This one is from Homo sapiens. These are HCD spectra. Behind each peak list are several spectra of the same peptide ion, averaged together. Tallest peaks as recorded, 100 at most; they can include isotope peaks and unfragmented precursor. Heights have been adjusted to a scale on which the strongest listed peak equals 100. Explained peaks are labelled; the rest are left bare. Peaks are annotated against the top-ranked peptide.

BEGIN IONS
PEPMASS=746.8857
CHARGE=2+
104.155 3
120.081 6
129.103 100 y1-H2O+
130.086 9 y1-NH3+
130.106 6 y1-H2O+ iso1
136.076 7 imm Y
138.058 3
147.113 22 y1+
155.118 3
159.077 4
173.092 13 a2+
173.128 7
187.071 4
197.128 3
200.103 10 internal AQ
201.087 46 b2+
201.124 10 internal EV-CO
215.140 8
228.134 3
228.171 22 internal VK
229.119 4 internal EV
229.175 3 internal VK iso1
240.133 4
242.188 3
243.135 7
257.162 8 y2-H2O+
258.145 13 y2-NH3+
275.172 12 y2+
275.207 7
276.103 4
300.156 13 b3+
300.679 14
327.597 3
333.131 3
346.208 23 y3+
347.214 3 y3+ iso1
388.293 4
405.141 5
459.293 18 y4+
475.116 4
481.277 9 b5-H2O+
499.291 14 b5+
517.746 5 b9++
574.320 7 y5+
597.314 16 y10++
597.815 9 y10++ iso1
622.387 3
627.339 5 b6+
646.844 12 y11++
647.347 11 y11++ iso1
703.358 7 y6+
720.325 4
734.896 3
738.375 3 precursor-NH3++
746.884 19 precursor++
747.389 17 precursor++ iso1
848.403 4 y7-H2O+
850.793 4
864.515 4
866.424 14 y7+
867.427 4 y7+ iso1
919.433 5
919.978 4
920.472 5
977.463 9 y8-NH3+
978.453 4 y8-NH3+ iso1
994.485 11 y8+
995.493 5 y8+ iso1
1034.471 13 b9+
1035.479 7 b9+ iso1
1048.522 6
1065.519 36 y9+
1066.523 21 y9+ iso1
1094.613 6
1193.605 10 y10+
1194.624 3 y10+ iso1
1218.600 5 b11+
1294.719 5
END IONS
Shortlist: {"AEVKAQYEDIAQK": 0.99}
Chemical formula: C65H105N17O23 | Share of listed intensity explained: 81% | Cleavages seen: 11 of 12 | From protein: Keratin, type II cytoskeletal 1 (KRT1, P04264) | Location: 352-364 | Stretches of unproven order: A1-E2